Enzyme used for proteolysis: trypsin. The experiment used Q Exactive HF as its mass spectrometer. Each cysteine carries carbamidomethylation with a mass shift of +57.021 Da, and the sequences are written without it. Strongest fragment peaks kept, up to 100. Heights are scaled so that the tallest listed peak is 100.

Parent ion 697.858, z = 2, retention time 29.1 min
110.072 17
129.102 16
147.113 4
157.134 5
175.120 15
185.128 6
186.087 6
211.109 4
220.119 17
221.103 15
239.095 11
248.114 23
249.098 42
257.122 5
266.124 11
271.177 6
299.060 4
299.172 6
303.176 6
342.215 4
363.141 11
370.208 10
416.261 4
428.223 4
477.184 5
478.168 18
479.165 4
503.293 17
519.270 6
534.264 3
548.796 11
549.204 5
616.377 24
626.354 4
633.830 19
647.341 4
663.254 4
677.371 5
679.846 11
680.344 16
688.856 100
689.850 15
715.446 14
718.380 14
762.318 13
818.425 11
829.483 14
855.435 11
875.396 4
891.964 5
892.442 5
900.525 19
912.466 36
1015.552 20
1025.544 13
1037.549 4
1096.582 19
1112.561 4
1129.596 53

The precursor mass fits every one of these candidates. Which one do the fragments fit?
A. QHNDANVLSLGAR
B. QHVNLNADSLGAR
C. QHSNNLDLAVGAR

A: QHNDANVLSLGAR. Ion matches (b and y): 12 for A, 8 for B and 5 for C.

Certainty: 99%
Ions assigned:
- p-H2O++, 688.856
- y11, 1129.596
- b2-NH3, 249.098
- y6, 616.377
- b2-H2O, 248.114
- y10, 1015.552
- y12++, 633.830
- y9, 900.525
- b4-NH3, 478.168
- immonium H, 110.072
- y5, 503.293
- y1, 175.120
- y7, 715.446
- y8, 829.483
- b7-NH3, 762.318
- b2, 266.124
- b3-NH3, 363.141
- y3, 303.176
- b5-NH3, 549.204
- b4-H2O, 477.184
- y4, 416.261
- y11-NH3, 1112.561
- b8-NH3, 875.396
- b6-NH3, 663.254
Probably mixed in: GGAIALGHALGGSGTR, 2+, precursor 697.88. Ions: b3 186.087, b4 299.172, b5 370.208, y6 534.264, b8 677.371, y8 718.380, y10 912.466, y11 1025.544, y12 1096.582